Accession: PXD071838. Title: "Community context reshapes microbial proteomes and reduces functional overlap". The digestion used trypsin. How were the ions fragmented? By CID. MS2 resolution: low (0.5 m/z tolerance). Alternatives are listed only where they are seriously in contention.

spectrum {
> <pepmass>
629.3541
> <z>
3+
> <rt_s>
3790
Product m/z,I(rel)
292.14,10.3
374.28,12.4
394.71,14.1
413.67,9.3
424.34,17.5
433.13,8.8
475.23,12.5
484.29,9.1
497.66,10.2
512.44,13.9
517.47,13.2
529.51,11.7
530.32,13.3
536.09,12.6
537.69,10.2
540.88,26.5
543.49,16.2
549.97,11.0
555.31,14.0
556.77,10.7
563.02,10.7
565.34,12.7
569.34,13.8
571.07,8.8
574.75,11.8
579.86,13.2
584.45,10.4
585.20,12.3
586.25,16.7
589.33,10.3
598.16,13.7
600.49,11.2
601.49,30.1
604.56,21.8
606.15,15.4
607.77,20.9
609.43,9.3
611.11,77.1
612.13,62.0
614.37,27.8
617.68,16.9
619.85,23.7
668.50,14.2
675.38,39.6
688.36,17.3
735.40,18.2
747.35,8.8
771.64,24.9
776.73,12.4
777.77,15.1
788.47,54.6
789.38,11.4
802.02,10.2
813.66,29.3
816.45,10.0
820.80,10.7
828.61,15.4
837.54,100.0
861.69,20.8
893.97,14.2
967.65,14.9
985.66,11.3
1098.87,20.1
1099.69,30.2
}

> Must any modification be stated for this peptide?
No, nothing to report.

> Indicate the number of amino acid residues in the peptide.
Residues: 17.

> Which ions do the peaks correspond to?
y3 +INK = 374.28 | y4 +T = 475.23 | y5 +E = 604.56 | y6 +A = 675.38 | y7 +L = 788.47 | y12++ = 688.36 | y14++ +DI = 802.02 | y15++ +A = 837.54 | b5 = 512.44 | b9 = 985.66 | b10++ +I = 549.97 | b15++ = 813.66 | y7 isotope = 789.38

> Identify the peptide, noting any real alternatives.
VLADIEDKTILAETINK [0.99]

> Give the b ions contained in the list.
b5, b9, b10 and b15.